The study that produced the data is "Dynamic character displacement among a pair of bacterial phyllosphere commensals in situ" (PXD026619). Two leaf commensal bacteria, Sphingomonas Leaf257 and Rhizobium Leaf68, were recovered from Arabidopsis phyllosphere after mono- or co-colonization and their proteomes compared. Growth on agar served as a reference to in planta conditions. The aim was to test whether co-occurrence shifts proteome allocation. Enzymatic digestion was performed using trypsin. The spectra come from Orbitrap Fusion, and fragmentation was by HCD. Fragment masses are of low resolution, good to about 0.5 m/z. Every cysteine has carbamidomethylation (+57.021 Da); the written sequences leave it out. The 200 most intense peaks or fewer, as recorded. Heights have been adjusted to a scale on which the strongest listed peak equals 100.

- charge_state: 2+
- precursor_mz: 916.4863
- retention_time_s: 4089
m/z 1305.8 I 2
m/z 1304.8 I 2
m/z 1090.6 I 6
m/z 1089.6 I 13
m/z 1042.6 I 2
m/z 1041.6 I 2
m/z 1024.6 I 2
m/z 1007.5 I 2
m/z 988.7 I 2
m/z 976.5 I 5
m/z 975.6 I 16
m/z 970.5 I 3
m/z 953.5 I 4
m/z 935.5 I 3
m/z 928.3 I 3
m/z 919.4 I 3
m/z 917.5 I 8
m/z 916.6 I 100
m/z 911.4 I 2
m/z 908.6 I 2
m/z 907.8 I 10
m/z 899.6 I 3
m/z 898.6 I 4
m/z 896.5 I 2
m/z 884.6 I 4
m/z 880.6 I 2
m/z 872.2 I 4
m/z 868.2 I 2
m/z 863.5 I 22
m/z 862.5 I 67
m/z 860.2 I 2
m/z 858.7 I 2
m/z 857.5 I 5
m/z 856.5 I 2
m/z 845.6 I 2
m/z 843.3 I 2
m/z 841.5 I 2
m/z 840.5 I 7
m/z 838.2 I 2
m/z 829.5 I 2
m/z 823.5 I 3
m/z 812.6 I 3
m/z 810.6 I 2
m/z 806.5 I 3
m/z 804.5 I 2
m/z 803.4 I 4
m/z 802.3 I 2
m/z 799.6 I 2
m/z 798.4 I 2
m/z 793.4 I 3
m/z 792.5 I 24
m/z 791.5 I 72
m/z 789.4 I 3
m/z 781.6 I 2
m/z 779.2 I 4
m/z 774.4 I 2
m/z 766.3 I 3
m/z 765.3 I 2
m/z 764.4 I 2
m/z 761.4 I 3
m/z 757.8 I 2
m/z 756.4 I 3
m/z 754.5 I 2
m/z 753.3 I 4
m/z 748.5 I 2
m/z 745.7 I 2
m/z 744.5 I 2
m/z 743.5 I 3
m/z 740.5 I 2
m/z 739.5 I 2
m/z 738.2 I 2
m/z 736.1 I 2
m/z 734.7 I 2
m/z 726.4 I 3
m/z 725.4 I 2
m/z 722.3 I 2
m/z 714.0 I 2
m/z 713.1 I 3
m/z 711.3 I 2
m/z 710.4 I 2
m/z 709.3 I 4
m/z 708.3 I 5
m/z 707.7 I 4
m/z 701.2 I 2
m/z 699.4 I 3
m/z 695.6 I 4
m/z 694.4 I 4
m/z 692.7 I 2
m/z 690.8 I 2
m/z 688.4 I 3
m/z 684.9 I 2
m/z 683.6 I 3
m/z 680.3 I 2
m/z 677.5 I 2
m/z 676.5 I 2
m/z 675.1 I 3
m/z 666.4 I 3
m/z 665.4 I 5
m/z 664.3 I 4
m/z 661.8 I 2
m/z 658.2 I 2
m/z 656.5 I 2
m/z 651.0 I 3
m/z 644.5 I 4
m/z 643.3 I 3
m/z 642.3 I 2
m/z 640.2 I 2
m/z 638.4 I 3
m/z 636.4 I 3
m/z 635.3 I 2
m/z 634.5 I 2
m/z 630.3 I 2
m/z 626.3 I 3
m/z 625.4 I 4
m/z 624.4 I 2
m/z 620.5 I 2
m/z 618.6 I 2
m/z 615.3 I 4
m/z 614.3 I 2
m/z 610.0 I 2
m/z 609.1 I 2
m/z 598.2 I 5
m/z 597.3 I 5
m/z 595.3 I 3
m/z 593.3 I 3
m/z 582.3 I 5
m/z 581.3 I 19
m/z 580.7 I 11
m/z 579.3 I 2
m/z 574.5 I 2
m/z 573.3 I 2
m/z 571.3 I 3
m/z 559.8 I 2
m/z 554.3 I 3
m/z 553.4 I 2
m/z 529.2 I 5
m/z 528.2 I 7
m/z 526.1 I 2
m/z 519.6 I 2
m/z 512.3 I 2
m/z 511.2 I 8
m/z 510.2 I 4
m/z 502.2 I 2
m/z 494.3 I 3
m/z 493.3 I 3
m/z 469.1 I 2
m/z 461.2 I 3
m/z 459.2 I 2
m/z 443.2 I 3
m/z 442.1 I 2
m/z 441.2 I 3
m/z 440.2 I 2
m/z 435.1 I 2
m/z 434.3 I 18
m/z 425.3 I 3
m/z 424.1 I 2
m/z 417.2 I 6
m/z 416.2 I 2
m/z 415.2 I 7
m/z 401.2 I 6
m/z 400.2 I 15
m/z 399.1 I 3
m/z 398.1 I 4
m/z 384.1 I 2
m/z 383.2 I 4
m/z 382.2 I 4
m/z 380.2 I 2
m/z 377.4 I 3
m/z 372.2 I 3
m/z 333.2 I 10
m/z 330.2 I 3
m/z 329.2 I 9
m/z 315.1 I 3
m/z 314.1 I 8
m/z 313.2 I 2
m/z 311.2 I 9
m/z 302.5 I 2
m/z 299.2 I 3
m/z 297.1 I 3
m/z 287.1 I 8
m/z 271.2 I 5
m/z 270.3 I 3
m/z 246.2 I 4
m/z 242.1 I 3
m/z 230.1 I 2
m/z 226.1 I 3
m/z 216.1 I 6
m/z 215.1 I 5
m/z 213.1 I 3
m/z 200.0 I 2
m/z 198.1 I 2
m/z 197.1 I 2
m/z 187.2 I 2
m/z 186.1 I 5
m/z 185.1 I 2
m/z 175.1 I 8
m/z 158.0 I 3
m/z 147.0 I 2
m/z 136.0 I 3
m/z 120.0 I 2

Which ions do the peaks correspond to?
175.1 y1 +R | 246.2 y2 +A | 333.2 y3 +S | 434.3 y4 +T | 581.3 y5 +F | 694.4 y6 +L | 791.5 y7 +P | 862.5 y8 +A | 975.6 y9 +I | 1089.6 y10 +N | 215.1 b2 +LT | 329.2 b3 +N | 400.2 b4 +A | 528.2 b5 +Q | 615.3 b6 +S | 857.5 b8 +QN | 970.5 b9 +I | 1041.6 b10 +A | 417.2 y4-17 | 197.1 b2-18 | 311.2 b3-18 | 382.2 b4-18 | 511.2 b5-17 | 597.3 b6-18 | 725.4 b7-18 | 726.4 b7-17 | 372.2 a4 | 401.2 b4 iso1 | 435.1 y4 iso1 | 512.3 b5-17 iso1 | 582.3 y5 iso1 | 792.5 y7 iso1 | 863.5 y8 iso1 | 976.5 y9 iso1 | 1090.6 y10 iso1

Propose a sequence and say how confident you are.
LTNAQSQNIAPLFTSAR (confidence 0.99)

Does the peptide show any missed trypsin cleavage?
None present.